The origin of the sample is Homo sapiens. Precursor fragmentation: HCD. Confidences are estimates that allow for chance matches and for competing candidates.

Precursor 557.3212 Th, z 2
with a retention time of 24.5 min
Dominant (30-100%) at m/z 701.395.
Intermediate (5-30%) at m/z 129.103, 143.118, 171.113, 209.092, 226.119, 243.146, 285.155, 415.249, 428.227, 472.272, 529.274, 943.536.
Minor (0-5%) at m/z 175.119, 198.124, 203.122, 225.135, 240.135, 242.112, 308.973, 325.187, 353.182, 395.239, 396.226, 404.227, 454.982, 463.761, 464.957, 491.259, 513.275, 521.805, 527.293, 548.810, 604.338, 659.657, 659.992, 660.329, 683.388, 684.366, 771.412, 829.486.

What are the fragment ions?
y1 +R 175.119; y4 +ATG 404.227; y5 +S 491.259; y6 +L 604.338; y7 +P 701.395; y8 +K 829.486; y8^2 415.249; y9 +N 943.536; y9^2 472.272; y10^2 +V 521.805; b2 +AV 171.113; b3 +N 285.155; y7-H2O 683.388; y7-NH3 684.366; y9-NH3^2 463.761; b4-H2O 395.239; b4-NH3 396.226; a2 143.118; prec-NH3^2 548.810; internal NK 243.146

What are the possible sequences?
AVNKPLSATGR
Confidence: 0.99
Alternatives: none in contention

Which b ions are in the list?
b2 and b3.

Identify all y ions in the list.
y1, y4, y5, y6, y7, y8, y9 and y10.

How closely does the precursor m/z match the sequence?
Calculation gives m/z 557.3224, hence an error of -2.1 ppm.